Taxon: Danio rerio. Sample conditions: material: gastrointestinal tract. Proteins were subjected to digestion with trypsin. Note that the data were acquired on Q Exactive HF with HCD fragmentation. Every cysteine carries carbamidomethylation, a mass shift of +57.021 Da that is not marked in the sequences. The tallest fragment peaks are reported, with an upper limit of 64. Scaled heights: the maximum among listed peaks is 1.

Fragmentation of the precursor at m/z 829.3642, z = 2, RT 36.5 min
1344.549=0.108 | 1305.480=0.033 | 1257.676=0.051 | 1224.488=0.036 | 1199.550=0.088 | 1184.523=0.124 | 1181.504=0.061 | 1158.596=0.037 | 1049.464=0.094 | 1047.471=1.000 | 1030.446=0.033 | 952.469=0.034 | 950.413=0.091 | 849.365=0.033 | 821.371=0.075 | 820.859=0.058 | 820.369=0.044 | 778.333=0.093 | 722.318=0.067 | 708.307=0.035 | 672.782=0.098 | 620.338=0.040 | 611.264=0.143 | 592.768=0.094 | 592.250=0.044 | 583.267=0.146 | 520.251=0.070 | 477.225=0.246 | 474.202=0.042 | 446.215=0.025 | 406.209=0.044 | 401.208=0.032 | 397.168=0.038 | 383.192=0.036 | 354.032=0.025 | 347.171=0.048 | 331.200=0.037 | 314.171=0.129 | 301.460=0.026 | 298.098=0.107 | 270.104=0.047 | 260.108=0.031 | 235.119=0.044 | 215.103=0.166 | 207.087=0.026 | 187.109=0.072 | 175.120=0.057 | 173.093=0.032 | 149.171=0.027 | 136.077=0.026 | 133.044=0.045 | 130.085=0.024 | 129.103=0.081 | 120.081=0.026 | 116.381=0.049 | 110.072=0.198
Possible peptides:
1. DVVCHPTAWDMGNR, probability 99%
Modifications: only the fixed ones
Intensity explained: 76%
Source protein: Angiotensin-converting enzyme (ace2, E7F9E5)
Location: 339-352
Organism: Danio rerio
Order taken from the database: D1-V2, M11-N13
Peak assignments:
* 175.12 = y1 +R
* 477.23 = y4 +MGN
* 592.25 = y5 +D
* 778.33 = y6 +W
* 849.37 = y7 +A
* 950.41 = y8 +T
* 1047.47 = y9 +P
* 1184.52 = y10 +H
* 592.77 = y10^2
* 1344.55 = y11 +C
* 672.78 = y11^2
* 722.32 = y12^2 +V
* 215.10 = b2 +DV
* 314.17 = b3 +V
* 474.20 = b4 +C
* 611.26 = b5 +H
* 708.31 = b6 +P
* 1181.50 = b10
* 1030.45 = y9-17
* 187.11 = a2
* 583.27 = a5
* 820.37 = precursor-18^2
* 820.86 = precursor-17^2
* 173.09 = internal TA
* 235.12 = internal HP
* 260.11 = internal VC
* 270.10 = internal CH-28
* 298.10 = internal CH
* 397.17 = internal VCH
* 110.07 = imm. H
* 133.04 = imm. C(cam)